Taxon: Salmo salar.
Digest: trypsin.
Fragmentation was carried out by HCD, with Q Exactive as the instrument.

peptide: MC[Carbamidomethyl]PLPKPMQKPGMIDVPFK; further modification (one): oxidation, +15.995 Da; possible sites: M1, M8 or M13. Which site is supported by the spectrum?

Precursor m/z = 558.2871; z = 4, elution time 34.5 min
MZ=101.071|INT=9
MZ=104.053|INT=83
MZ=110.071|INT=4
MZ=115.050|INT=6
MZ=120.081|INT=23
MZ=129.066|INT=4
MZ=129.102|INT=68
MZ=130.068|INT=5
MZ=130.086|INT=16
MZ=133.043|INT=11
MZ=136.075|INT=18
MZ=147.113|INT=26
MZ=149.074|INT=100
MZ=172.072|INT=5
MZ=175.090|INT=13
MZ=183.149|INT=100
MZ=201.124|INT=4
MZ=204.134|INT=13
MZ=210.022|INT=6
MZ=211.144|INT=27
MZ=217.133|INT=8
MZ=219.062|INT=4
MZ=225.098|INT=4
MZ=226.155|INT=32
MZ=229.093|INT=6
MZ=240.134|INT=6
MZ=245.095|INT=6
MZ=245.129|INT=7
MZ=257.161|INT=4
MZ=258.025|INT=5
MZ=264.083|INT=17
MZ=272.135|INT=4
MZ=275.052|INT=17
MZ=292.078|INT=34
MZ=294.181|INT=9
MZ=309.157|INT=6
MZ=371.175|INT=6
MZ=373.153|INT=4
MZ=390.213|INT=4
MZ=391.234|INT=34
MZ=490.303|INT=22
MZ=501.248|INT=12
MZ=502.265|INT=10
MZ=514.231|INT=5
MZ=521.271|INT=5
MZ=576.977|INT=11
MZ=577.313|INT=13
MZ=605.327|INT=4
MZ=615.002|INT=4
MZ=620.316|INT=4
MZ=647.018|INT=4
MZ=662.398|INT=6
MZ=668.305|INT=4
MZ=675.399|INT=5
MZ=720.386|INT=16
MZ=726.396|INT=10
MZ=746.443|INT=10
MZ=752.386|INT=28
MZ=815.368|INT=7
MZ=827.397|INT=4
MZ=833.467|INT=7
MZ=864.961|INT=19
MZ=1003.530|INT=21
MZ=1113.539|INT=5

Ion evidence (y9(2+) at 502.265 and y9 at 1003.530) fits M8, not M13. Compatible with b2 at 292.078, y13(2+) at 752.386 and y15(2+) at 864.961: M8. Not compatible: M1. The site is M8, and the peptide is written MC[Carbamidomethyl]PLPKPM[Oxidation]QKPGMIDVPFK.

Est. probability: 0.98
Peak assignments:
imm. Q 101.071
imm. M 104.053
imm. F 120.081
y1-H2O 129.102
y1-NH3 130.086
imm. C(cam) 133.043
y1 147.113
a2 264.083
b2 292.078
y2 294.181
internal C[Carbamidomethyl]PL 371.175
internal PM[Oxidation]Q 373.153
y3 391.234
y4 490.303
internal KPM[Oxidation]Q 501.248
y9(2+) 502.265
internal PGMID 514.231
y15(3+) 576.977
y15(3+) M+1 577.313
y5 605.327
y17(3+) 647.018
y13-CH4SO(2+) 720.386
internal PKPM[Oxidation]QK 726.396
y13(2+) 752.386
y15(2+) 864.961
y9 1003.530